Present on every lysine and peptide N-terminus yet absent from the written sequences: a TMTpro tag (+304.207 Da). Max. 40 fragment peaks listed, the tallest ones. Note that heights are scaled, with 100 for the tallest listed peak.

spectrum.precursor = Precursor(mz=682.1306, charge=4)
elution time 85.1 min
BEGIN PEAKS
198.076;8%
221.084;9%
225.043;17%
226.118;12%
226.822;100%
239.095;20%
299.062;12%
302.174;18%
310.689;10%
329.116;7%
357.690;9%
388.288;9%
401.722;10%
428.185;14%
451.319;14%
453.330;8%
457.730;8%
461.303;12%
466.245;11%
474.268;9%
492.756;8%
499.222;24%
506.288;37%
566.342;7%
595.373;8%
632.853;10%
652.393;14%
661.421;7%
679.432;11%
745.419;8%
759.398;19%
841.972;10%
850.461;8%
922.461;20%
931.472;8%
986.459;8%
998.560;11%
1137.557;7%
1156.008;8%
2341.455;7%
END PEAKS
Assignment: SNPQAELIKDVYGIDDALR
Assignment confidence: fairly high, 90%
Formula: C108[13C]14H199N27[15N]4O38 | Theoretical neutral mass: 2724.4943 Da | Precursor mass error: -0.4 ppm | Share of listed intensity explained: 17% | Backbone bonds with an ion: 5 of 18 | Neutral mass: 2724.493 Da | Residues whose order the peaks leave open: S1-N2, P3-E6, L7-V11, G13-D15, D16-R19
Ions assigned: 506.288 b(2)+, 922.461 y(8)+, 759.398 y(7)+, 474.268 y(4)+, 931.472 b(6)+

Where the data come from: Proteins were proteolysed with trypsin. The experiment used Orbitrap Fusion Lumos as its mass spectrometer.